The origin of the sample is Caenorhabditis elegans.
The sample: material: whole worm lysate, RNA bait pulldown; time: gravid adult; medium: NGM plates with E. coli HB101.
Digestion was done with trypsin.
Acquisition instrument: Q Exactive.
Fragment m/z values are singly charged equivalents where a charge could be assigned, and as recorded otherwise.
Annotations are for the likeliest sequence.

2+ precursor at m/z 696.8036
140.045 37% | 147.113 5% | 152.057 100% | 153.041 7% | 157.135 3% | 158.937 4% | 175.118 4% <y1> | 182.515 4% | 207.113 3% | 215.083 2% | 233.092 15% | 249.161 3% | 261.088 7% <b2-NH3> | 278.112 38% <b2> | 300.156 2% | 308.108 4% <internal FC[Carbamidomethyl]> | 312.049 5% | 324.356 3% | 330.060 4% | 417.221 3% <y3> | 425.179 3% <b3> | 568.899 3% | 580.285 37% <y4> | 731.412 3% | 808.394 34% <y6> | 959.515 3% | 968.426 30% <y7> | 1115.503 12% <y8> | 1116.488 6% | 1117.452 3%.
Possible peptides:
* YNFC[Carbamidomethyl]IDYQNR [0.99]
Precursor error: -0.1 ppm
Taxon: Caenorhabditis elegans